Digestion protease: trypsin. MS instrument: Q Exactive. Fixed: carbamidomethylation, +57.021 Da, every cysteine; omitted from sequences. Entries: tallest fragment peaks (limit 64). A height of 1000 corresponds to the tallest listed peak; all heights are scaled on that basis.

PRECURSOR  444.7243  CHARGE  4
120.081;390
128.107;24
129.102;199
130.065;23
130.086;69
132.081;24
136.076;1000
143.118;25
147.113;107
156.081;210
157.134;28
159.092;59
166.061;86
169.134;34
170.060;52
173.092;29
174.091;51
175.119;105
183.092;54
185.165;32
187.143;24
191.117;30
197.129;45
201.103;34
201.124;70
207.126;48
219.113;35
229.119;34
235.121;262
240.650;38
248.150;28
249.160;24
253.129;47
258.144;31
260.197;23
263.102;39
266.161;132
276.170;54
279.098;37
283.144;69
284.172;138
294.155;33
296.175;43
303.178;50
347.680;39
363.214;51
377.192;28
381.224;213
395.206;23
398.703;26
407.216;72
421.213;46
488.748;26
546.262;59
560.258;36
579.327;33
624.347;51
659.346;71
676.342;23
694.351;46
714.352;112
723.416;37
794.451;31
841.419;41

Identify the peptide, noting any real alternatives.
HKELADFYDLYPHK (confidence 99%)

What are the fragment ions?
136.076 -> Y immonium | 120.081 -> F immonium | 235.121 -> int(PH) | 381.224 -> y3 | 129.102 -> y1-H2O | 284.172 -> y2 | 266.161 -> b2 | 147.113 -> y1 | 201.124 -> int(DL-CO) | 130.086 -> y1-NH3 | 363.214 -> y3-H2O | 207.126 -> int(PH-CO) | 421.213 -> b7^2 | 694.351 -> b6 | 841.419 -> b7 | 347.680 -> b6^2 | 263.102 -> int(DF) | 279.098 -> int(YD) | 560.258 -> b9^2 | 229.119 -> int(DL) | 579.327 -> b5 | 258.144 -> int(KE) | 191.117 -> y3^2 | 248.150 -> b2-H2O | 377.192 -> b3-H2O | 395.206 -> b3 | 676.342 -> b6-H2O

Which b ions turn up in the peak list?
b2, b3, b5, b6, b7 and b9.

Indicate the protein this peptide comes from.
Alpha-1,4 glucan phosphorylase (glgP, Q73JK7), residues 441 to 454.

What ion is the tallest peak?
What appears at m/z 136.076 is Y immonium, namely the immonium ion of tyrosine.